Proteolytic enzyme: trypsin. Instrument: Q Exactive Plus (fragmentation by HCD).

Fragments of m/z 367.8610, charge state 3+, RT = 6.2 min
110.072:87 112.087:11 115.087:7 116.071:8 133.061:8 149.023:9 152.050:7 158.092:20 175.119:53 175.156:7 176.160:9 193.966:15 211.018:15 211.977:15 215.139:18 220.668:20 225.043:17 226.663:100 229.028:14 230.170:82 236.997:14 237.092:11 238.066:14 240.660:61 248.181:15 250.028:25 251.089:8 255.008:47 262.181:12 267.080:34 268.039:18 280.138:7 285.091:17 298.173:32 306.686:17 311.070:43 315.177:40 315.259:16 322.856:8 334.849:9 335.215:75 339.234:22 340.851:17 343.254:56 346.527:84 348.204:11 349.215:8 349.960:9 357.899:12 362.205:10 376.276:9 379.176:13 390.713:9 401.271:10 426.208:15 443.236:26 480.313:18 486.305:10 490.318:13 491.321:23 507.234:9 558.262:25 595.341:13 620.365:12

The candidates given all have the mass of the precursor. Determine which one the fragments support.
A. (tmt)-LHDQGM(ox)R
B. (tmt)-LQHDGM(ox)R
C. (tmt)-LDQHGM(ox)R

(A)
Matched b and y ions: 10 for A, 5 for B and 5 for C.

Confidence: confident
Peaks accounted for:
immonium H	110.072
parent-CH4SO+++	346.527
cleaved tag	230.170
b2++	240.660
b1+	343.254
y1+	175.119
y3-CH4SO+	315.177
b3++	298.173
y4-CH4SO+	443.236
y5-CH4SO+	558.262
y1-NH3+	158.092
b2+	480.313
a1+	315.259
b3+	595.341
y3+	379.176
immonium R-NH3	112.087
b4++	362.205
y4+	507.234
b5++	390.713